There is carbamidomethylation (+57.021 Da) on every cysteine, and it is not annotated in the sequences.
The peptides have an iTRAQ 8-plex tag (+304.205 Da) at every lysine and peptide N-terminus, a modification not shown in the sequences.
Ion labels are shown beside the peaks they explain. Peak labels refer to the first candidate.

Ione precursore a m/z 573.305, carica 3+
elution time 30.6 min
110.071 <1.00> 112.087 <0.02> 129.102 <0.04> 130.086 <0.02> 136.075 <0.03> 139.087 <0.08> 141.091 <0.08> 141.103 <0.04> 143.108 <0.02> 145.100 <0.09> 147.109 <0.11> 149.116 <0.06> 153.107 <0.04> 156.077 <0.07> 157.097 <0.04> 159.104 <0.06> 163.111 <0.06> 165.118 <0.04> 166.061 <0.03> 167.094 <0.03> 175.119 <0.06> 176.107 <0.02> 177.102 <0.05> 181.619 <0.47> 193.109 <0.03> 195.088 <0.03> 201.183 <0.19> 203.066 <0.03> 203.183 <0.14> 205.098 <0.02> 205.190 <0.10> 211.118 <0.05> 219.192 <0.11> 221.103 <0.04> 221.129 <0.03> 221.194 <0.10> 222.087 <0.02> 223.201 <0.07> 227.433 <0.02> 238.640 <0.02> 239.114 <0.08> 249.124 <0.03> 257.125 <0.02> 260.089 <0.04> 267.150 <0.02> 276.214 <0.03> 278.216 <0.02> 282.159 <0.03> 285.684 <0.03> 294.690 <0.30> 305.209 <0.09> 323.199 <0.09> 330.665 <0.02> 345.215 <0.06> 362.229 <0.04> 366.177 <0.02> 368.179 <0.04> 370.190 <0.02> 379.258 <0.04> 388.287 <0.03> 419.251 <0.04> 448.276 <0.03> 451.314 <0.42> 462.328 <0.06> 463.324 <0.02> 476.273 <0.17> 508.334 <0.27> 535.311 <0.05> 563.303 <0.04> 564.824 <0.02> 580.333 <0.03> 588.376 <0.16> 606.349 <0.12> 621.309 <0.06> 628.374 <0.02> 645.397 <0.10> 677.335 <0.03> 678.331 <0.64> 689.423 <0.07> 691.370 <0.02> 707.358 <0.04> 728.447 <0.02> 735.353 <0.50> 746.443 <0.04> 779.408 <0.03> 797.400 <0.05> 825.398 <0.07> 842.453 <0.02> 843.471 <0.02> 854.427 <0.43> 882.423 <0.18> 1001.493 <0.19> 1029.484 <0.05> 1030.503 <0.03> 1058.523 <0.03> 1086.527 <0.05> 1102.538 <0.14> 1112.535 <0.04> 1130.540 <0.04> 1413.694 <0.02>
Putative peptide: none found

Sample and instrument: Sample organism: Capra hircus. Sample details: strain: Anhui white goat; material: ovary; itraq mix: prepubertal and pubertal ovaries. The proteins underwent trypsin digestion. Source instrument: Q Exactive HF.